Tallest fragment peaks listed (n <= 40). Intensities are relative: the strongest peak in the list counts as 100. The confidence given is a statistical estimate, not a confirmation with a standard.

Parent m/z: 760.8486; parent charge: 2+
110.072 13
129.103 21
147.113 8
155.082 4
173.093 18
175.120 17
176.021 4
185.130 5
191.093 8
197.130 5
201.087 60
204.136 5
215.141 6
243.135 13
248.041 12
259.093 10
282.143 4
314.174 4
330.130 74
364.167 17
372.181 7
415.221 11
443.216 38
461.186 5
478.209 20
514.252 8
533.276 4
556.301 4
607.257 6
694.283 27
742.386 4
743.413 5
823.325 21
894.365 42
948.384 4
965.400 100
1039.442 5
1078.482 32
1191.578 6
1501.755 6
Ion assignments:
147.113: y(1) +K
204.136: y(2) +G
364.167: y(3) +C[Carbamidomethyl]
478.209: y(4) +N
607.257: y(5) +E
694.283: y(6) +S
823.325: y(7) +E
894.365: y(8) +A
965.400: y(9) +A
1078.482: y(10) +I
1191.578: y(11) +L
201.087: b(2) +AE
330.130: b(3) +E
443.216: b(4) +L
556.301: b(5) +I
129.103: y(1)-H2O
461.186: y(4)-NH3
948.384: y(9)-NH3
173.093: a(2)
415.221: a(4)
185.130: int(IA)
215.141: int(EL-CO)
243.135: int(EL)
259.093: int(EE)
Assignment: AEELIAAESENC[Carbamidomethyl]GK
Confidence: 0.99
Modified residues: carbamidomethylation on C12
Chemical formula: C61H101N17O26S
Explained intensity: 83%
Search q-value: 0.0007
Species: Streptomyces rimosus
Measured neutral mass: 1519.683 Da
Order taken from the database: A1-E2

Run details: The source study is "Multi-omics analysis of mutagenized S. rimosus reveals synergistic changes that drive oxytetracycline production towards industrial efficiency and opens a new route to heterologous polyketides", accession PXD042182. Sample origin: Streptomyces rimosus subsp. rimosus. Experimental condition: material: cells. Enzyme used for proteolysis: trypsin. Run on Q Exactive HF. Fragment m/z values are singly charged equivalents where a charge could be assigned, and as recorded otherwise.